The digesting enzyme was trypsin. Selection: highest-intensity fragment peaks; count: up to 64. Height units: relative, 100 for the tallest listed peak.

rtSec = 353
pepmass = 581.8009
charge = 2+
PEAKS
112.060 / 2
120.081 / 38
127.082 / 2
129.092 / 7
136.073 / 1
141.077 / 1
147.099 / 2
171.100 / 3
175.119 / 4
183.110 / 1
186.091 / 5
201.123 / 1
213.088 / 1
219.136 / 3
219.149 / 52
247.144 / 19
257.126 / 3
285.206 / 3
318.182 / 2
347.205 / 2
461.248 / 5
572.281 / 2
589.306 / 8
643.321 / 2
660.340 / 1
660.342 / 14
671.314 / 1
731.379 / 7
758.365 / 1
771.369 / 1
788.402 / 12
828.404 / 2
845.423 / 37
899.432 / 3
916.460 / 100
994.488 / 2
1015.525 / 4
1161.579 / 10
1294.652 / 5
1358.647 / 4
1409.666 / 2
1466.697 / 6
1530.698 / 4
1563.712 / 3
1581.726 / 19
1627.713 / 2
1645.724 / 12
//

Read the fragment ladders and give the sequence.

The 2+ precursor at m/z 581.8009 corresponds to a neutral mass of 1161.587 Da.

Series: y; read from: C-terminus; start: water plus a proton (19.018):
y1 175.119: +156.101 = R
y3 347.205: +172.086 = a gap that could be A + T
y4 461.248: +114.043 = N
y5 589.306: +128.058 = Q
y6 660.342: +71.036 = A
y7 731.379: +71.037 = A
y8 788.402: +57.023 = G
y9 845.423: +57.021 = G
y10 916.460: +71.037 = A
y11 1015.525: +99.065 = V
Remaining mass between the last y ion and MH+: 147.07 = F

Start at 1.007 (a proton) and follow the b series from the N-terminus:
b2 247.144: +246.137 = a gap that could be F + V
b3 318.182: +71.038 = A

Partial sequence: FVAGGAAQN[172.086 Da]R.

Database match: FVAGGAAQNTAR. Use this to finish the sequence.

172.086: TA, 172.085 by calculation
The whole peptide comes to 1161.589 Da, against 1161.587 measured.

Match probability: 99%
Peak labels: imm. F = 120.081, y_1 = 175.119, a_2 = 219.149, b_2 = 247.144, int AGGA = 257.126, b_3 = 318.182, y_3 = 347.205, y_4 = 461.248, y_5-NH3 = 572.281, y_5 = 589.306, y_6-NH3 = 643.321, y_6 = 660.342, y_7 = 731.379, y_8-NH3 = 771.369, y_8 = 788.402, y_9-NH3 = 828.404, y_9 = 845.423, b_10-H2O = 899.432, y_10 = 916.460, y_11 = 1015.525